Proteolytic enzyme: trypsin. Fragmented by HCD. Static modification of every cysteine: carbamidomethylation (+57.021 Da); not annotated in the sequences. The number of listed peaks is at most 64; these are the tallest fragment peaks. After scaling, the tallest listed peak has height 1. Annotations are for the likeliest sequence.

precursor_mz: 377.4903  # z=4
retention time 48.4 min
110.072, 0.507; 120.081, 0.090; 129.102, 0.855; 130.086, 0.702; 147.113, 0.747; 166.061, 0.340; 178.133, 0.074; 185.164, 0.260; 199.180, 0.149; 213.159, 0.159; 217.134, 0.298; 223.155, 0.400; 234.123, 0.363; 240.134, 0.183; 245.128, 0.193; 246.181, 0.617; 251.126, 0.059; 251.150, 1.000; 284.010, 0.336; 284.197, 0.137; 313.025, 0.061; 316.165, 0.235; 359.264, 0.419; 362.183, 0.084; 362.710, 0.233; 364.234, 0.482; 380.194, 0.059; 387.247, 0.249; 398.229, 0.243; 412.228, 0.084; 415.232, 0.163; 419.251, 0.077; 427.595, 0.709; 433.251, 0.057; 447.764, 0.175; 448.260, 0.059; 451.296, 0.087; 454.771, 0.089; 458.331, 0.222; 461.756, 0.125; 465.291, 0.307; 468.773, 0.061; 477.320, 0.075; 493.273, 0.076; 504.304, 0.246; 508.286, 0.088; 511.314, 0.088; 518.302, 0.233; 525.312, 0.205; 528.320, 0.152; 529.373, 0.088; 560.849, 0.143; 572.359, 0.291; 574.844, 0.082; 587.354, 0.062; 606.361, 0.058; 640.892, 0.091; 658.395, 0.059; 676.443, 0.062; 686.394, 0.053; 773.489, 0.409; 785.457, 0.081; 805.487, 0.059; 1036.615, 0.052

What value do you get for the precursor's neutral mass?
1505.932 Da, where the mass equals 4 times (m/z − 1.00728).

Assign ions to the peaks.
imm H at 110.072; imm F at 120.081; y1-H2O at 129.102; y1-NH3 at 130.086; y1 at 147.113; internal-VL-CO at 185.164; a2 at 199.180; internal-VL at 213.159; internal-PF-CO at 217.134; internal-IH-CO at 223.155; internal-PF at 245.128; y2 at 246.181; internal-IH at 251.150; internal-AVL at 284.197; internal-PFA at 316.165; y3 at 359.264; internal-HLE-H2O at 362.183; b3 at 364.234; internal-HLE at 380.194; y7²⁺ at 387.247; internal-PFAV at 415.232; y11³⁺ at 427.595; y8²⁺ at 451.296; y4 at 458.331; y12³⁺ at 465.291; b4 at 477.320; internal-IHLE at 493.273; internal-HLEK at 508.286; b9²⁺ at 525.312; internal-PFAVL at 528.320; y5 at 529.373; y10²⁺ at 572.359; b10²⁺ at 574.844; b5 at 606.361; y11²⁺ at 640.892; y6 at 676.443; y7 at 773.489

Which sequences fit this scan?
IIHLEKPFAVLVK
Reliability: almost certain

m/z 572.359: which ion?
The peak at m/z 572.359 is the ion y10²⁺, which here means the last 10 residues (LEKPFAVLVK), charge 2+.

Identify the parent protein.
Chromosome transmission fidelity protein 8 homolog (CHTF8, P0CG13), residues 63 to 75.

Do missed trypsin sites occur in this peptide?
Missed cleavages: none.